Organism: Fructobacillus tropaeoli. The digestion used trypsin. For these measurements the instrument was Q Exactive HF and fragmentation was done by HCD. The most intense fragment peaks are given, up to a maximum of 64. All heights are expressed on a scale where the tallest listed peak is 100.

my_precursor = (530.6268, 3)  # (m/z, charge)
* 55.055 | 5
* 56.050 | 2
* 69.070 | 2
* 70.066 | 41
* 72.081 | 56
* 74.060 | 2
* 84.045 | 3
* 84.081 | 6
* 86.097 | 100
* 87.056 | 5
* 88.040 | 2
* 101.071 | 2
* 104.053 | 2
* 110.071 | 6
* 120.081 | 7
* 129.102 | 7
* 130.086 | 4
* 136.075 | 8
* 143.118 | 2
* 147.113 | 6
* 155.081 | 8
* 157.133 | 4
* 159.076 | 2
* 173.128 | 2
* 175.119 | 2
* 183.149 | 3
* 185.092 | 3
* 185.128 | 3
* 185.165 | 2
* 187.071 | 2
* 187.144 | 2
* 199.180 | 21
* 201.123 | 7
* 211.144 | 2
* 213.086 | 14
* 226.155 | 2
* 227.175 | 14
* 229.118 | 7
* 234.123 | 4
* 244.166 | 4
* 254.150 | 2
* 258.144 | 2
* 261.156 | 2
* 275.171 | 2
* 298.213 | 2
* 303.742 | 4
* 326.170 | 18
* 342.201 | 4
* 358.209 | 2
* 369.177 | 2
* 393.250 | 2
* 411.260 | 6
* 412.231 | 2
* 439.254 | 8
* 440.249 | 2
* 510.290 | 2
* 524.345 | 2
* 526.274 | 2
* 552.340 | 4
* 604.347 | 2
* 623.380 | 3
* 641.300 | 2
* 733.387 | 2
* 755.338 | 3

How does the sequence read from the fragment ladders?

The precursor at m/z 530.6268, charge 3+, has a neutral mass of 1588.859 Da.

y ladder (C-terminus first), start = water + proton (19.018):
y1 147.113: +128.095 = K
y2 275.171: +128.058 = Q
y3 412.231: +137.060 = H
y4 526.274: +114.043 = N
y5 641.300: +115.026 = D
y6 755.338: +114.038 = N
Whole peptide (MH+) minus the last y ion: 834.53 = an unresolved gap

b series (read from the N-terminus; start 1.007, a proton):
b2 211.144: +210.137 = a gap consistent with L/I + P
b3 326.170: +115.026 = D
b4 439.254: +113.084 = L/I
b5 552.340: +113.086 = L/I

b 552.340 plus y 755.338 differs from the neutral mass plus two protons by 283.20 = an unresolved gap

Putting the steps together: [210.137 Da]DLL[283.20 Da]NDNHQK. This is not a full sequence. Leu and Ile weigh the same, so both are written L.

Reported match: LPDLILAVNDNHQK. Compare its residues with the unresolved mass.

Gap 210.137 -> LP (210.137)
Gap 283.20 -> LAV (283.190)
The peptide's calculated mass is 1588.857 Da.

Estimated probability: 99%
What each peak is: {"P immonium": 70.07, "V immonium": 72.08, "y1 2+": 74.06, "Q-NH3 immonium": 84.05, "K-NH3 immonium": 84.08, "L/I immonium": 86.10, "N immonium": 87.06, "D immonium": 88.04, "Q immonium": 101.07, "H immonium": 110.07, "y1-H2O": 129.10, "y1-NH3": 130.09, "y1": 147.11, "LA-CO internal": 157.13, "a2": 183.15, "PD-CO internal": 185.09, "LA internal": 185.13, "LI-CO internal": 199.18, "DL-CO internal": 201.12, "b2": 211.14, "PD internal": 213.09, "LI internal": 227.18, "DL internal": 229.12, "y2-NH3": 258.14, "y2": 275.17, "ILA internal": 298.21, "b3": 326.17, "DLI internal": 342.20, "a4": 411.26, "y3": 412.23, "b4": 439.25, "a5": 524.35, "y4": 526.27, "b5": 552.34, "PDLILA internal": 623.38, "y5": 641.30, "y6": 755.34}